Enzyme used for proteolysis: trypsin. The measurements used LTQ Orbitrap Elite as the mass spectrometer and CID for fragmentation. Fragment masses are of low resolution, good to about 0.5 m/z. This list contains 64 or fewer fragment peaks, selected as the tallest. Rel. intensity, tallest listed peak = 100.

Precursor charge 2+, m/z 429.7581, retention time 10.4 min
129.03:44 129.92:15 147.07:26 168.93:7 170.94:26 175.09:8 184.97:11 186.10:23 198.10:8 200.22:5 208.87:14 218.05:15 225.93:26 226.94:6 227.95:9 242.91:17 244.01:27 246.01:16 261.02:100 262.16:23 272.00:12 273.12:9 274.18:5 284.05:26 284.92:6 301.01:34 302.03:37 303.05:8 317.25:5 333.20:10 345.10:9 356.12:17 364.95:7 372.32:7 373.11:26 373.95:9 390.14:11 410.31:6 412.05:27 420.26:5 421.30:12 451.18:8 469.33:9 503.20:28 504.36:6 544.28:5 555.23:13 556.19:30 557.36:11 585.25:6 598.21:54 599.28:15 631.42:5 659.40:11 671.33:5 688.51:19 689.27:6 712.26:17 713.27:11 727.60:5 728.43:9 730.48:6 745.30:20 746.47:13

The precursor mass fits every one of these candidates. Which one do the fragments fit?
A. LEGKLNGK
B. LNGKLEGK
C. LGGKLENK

Option C. A count of matched b and y ions gives 5 for A, 8 for B and 15 for C.

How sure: 0.99
Fragment assignments:
m/z 147.07: y1
m/z 261.02: y2
m/z 390.14: y3
m/z 503.20: y4
m/z 631.42: y5
m/z 745.30: y7
m/z 170.94: b2
m/z 227.95: b3
m/z 356.12: b4
m/z 469.33: b5
m/z 598.21: b6
m/z 712.26: b7
m/z 129.03: y1-H2O
m/z 244.01: y2-NH3
m/z 671.33: y6-NH3
m/z 451.18: b5-H2O
m/z 373.11: y3-NH3 or y7^2+
m/z 504.36: y4 isotope
m/z 599.28: b6 isotope